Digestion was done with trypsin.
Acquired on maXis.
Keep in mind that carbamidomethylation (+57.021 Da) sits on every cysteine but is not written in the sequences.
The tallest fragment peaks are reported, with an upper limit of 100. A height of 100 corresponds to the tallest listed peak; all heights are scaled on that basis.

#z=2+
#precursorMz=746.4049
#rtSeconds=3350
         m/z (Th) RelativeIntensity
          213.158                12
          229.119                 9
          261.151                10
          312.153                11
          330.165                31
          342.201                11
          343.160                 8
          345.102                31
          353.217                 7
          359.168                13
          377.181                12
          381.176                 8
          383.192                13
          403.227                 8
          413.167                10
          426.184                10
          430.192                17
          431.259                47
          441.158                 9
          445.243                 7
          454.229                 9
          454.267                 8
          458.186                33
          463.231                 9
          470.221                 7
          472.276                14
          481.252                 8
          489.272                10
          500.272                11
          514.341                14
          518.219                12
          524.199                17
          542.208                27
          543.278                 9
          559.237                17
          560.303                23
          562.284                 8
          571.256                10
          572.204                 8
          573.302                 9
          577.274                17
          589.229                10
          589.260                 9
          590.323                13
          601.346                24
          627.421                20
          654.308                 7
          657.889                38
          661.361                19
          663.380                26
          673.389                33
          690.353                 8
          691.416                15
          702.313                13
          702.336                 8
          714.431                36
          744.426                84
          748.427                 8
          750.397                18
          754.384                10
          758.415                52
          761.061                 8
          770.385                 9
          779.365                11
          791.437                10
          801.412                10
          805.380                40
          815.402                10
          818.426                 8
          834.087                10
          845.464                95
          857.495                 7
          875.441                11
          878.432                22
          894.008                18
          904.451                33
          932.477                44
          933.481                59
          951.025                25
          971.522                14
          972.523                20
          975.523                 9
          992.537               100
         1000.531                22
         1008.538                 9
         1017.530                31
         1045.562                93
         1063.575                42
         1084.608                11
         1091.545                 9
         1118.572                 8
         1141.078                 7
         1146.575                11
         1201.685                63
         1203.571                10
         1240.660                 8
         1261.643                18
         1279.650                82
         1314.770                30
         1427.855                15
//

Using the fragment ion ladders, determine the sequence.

For precursor m/z 746.4049 and charge 2+: neutral mass 1490.795 Da.

y-ion ladder, read starting at the C-terminus, from H2O plus a proton (19.018):
y2 261.151: +242.133 = possibly E + L/I, or K + N (order not shown)
y4 431.259: +170.108 = possibly A + V, or G + L/I (order not shown)
y5 560.303: +129.044 = E
y6 673.389: +113.086 = L/I
y7 744.426: +71.037 = A
y8 845.464: +101.038 = T
y9 992.537: +147.073 = F
y10 1063.575: +71.038 = A
y12 1279.650: +216.075 = possibly D + T, or E + S (order not shown)
The last y ion falls 212.15 short of MH+, which corresponds to possibly L/I + V (order not shown)

Beginning at a proton (1.007), read the b ions from the N-terminus:
b2 213.158: +212.151 = possibly L/I + V (order not shown)
b3 342.201: +129.043 = E
b5 500.272: +158.071 = possibly A + S, or G + T (order not shown)
b 1118.572: +618.300 = a stretch that the mass alone does not identify
Remainder from the last b ion to MH+ minus water: 355.22 = a stretch that the mass alone does not identify

Across the two ladders, b 342.201 to the complement of y 1063.575: 87.03 = S
Across the two ladders, b 1118.572 to the complement of y 431.259: 57.02 = G
Across the two ladders, b 1118.572 to the complement of y 261.151: 113.09 = L/I

Sequence with mass gaps: (212.151 Da)ESAFTALEGL(242.133 Da). Read L as L or I.

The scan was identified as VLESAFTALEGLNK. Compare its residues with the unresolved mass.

VL accounts for the 212.151 gap (calc. 212.152).
NK accounts for the 242.133 gap (calc. 242.138).
Total: 1490.798 Da calculated, 1490.795 Da from the precursor.

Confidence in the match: high
Explained peaks: {"y2": 261.151, "y4": 431.259, "y5": 560.303, "y6": 673.389, "y7": 744.426, "y8": 845.464, "y9": 992.537, "y10": 1063.575, "y12": 1279.650, "b2": 213.158, "b3": 342.201, "b5": 500.272, "b11": 1118.572, "y5-NH3": 543.278, "y9-NH3": 975.523, "y10-H2O": 1045.562, "y12-H2O": 1261.643, "b8-H2O": 801.412, "a5": 472.276, "int. LES-H2O": 312.153, "int. LES": 330.165}